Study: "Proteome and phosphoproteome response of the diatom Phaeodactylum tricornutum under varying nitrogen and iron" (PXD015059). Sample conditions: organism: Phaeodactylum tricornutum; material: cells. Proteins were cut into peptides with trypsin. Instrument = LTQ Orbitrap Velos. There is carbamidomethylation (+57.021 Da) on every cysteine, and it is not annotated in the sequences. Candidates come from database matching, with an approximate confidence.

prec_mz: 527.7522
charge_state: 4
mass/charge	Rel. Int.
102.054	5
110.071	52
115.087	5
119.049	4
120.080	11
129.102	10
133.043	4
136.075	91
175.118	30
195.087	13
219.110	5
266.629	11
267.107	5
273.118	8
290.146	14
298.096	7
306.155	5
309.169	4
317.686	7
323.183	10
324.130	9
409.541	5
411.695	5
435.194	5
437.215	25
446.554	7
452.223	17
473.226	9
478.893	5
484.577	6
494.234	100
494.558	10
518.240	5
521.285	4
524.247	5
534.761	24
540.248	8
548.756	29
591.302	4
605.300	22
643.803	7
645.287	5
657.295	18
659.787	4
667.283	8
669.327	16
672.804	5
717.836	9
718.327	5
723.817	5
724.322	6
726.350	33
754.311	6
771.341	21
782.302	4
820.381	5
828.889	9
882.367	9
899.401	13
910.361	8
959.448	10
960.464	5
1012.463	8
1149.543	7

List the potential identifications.
1. KGHEPLCHHIQNYGFDR [99%]

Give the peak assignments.
imm(E) = 102.054, imm(H) = 110.071, imm(F) = 120.080, imm(C(cam)) = 133.043, imm(Y) = 136.075, y1 = 175.118, internal GH = 195.087, y3^2+ = 219.110, b5-17^2+ = 266.629, internal HE = 267.107, y2-17 = 273.118, y2 = 290.146, internal CH = 298.096, b3-17 = 306.155, b3 = 323.183, internal GHE = 324.130, b7^2+ = 411.695, b4-17 = 435.194, y3 = 437.215, b11^3+ = 446.554, b4 = 452.223, y4 = 494.234, b9-17^2+ = 540.248, b9^2+ = 548.756, b10^2+ = 605.300, y10^2+ = 643.803, b16^3+ = 645.287, y5 = 657.295, b11^2+ = 669.327, b12-17^2+ = 717.836, y11^2+ = 723.817, y11^2+ iso1 = 724.322, b12^2+ = 726.350, y6-17 = 754.311, y6 = 771.341, y13-17^2+ = 820.381, y13^2+ = 828.889, y7-17 = 882.367, y7 = 899.401, b8 = 959.448, y9 = 1149.543